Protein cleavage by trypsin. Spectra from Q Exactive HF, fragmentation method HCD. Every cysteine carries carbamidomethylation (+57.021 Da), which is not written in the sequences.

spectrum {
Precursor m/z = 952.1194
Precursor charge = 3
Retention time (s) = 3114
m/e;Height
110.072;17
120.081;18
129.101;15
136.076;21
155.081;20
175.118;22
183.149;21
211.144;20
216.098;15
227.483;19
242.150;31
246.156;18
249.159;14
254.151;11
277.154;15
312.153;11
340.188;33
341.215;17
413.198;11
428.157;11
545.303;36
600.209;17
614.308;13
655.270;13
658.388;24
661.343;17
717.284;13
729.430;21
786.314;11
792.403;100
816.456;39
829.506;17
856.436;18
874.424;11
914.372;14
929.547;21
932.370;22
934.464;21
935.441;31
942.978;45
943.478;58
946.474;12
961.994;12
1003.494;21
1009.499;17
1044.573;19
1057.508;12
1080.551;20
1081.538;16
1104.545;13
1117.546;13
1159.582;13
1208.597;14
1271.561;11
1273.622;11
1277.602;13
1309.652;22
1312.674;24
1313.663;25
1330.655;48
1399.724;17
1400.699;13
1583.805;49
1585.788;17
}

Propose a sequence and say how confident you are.
ECGVGDVSQPLEPGVGNDDLSALGLEAR
Confidence: 99%

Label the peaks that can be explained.
| m/z | ion |
|---|---|
| 792.403 | y_16++ |
| 1583.805 | y_16 |
| 1330.655 | y_13 |
| 816.456 | y_8 |
| 545.303 | y_5 |
| 340.188 | int(PLE) |
| 242.150 | int(ALG) |
| 658.388 | y_6 |
| 932.370 | b_9 |
| 175.118 | y_1 |
| 729.430 | y_7 |
| 183.149 | int(PL-CO) |
| 929.547 | y_9 |
| 155.081 | int(PG) |
| 211.144 | int(PL) |
| 1044.573 | y_10 |
| 246.156 | y_2 |
| 600.209 | b_6-H2O |
| 216.098 | int(SQ) |
| 914.372 | b_9-H2O |
| 1159.582 | y_11 |
| 717.284 | b_7 |
| 961.994 | y_19++ |
| 1271.561 | b_12 |
| 1273.622 | y_12 |
| 254.151 | int(PGV) |
| 428.157 | b_4-H2O |
| 786.314 | b_8-H2O |

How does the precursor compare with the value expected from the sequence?
Expected m/z 952.1223; deviation -3.0 ppm.

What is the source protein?
Tankyrase 1 binding protein 1 (TNKS1BP1, A0A3Q1N4H7), residues 1421 to 1448.